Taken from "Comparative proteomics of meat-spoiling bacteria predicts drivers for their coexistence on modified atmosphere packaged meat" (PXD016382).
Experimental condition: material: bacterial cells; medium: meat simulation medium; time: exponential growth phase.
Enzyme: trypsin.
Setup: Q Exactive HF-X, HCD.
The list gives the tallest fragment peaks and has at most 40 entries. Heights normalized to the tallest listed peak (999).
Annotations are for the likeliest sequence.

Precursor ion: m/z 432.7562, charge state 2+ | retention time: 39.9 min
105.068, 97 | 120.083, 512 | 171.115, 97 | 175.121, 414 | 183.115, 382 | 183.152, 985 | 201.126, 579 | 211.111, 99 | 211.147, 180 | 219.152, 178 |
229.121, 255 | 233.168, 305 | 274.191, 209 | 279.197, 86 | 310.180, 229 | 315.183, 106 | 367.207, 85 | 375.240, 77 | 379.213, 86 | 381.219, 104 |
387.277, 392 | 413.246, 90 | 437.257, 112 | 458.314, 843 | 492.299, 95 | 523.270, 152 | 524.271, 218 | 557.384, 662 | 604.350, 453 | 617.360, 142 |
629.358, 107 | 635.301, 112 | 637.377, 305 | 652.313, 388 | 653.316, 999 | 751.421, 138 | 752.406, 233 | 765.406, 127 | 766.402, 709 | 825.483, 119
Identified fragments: 120.08 (immonium F) | 175.12 (y1) | 233.17 (a2) | 367.21 (y6-H2O²⁺) | 375.24 (y3) | 604.35 (y5) | 751.42 (y6)
Leading candidate: LFTQSLR (confidence 0.95)
Mods: none | Elemental formula: C39H65N11O11 | Calculated monoisotopic mass: 863.4865 Da | Precursor error: +13.1 ppm | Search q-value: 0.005 | Measured neutral mass: 863.498 Da